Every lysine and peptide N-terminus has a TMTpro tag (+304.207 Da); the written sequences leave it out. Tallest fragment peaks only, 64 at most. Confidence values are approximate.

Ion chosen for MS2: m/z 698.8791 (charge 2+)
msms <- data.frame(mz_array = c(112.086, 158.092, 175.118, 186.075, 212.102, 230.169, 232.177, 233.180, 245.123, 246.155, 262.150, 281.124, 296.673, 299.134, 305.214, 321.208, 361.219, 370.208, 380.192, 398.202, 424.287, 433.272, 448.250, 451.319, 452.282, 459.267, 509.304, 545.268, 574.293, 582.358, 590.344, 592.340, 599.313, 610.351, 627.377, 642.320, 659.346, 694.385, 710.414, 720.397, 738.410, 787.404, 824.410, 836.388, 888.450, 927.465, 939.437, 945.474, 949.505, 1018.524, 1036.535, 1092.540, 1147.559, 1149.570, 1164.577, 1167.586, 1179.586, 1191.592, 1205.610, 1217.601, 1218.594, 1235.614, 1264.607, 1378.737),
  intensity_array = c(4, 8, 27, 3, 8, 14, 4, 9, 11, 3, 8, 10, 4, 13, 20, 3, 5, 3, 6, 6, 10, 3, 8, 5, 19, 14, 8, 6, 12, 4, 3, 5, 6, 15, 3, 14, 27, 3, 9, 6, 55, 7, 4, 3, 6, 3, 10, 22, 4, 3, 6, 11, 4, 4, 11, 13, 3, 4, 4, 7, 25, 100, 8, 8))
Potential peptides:
1. FGTQPNSVSR	0.99
PTMs: only the fixed ones
Precursor mass error: +0.4 ppm
Intensity explained: 53%
Cleavages seen: 8 of 9
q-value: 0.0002
Protein match: FYN-binding protein 1 (Fyb1, O35601)
Protein positions: 92-101
Precursor neutral mass: 1395.744 Da
Peaks accounted for: 175.118 [y(1)]; 262.150 [y(2)]; 361.219 [y(3)]; 448.250 [y(4)]; 659.346 [y(6)]; 787.404 [y(7)]; 888.450 [y(8)]; 945.474 [y(9)]; 452.282 [b(1)]; 509.304 [b(2)]; 610.351 [b(3)]; 738.410 [b(4)]; 949.505 [b(6)]; 1036.535 [b(7)]; 158.092 [y(1)-NH3]; 245.123 [y(2)-NH3]; 545.268 [y(5)-NH3]; 642.320 [y(6)-NH3]; 927.465 [y(9)-H2O]; 592.340 [b(3)-H2O]; 720.397 [b(4)-H2O]; 1018.524 [b(7)-H2O]; 1205.610 [b(9)-NH3]; 424.287 [a(1)]; 582.358 [a(3)]; 710.414 [a(4)]; 212.102 [internal PN]; 281.124 [internal PNS-H2O]; 299.134 [internal PNS]; 398.202 [internal PNSV]; 112.086 [immonium R-NH3]; 305.214 [tag ion]

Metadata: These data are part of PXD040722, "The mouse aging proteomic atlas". Sample organism: Mus musculus. Experimental condition: strain: C57BL/6J; genotype: wild type; mixed in run: ages 6, 15, 24 and 30 months. Peptides were generated by digestion with trypsin. Instrument for these spectra: Orbitrap Fusion Lumos.